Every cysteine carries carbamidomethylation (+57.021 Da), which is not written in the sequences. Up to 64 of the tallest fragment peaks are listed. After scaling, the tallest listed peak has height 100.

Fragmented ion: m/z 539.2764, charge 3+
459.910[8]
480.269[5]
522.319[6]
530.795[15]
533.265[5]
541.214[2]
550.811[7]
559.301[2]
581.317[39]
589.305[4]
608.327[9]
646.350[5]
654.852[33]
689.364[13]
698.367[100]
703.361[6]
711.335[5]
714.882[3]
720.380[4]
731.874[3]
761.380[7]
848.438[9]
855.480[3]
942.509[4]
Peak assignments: y8 2+ (480.27), y9 2+ +T (530.80), y10 2+ +T (581.32), y11 2+ +F (654.85), y12 2+ +S (698.37), y7-NH3 (855.48), y8-NH3 (942.51), y12-H2O 2+ (689.36)
Proposed sequence: GYSFTTSAEREIVR
ID confidence: good, 90%
Other contenders: none in contention
PTMs: none; Elemental formula: C70H110N20O24; Explained intensity: 71%; Source protein: Actin-11 (ACT11, P53496); Protein's organism: Arabidopsis thaliana; Precursor neutral mass: 1614.807 Da

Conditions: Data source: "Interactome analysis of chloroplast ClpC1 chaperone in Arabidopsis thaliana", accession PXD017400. Organism of origin: Arabidopsis thaliana. The sample was digested using trypsin. Mass spectrometer used: Q Exactive.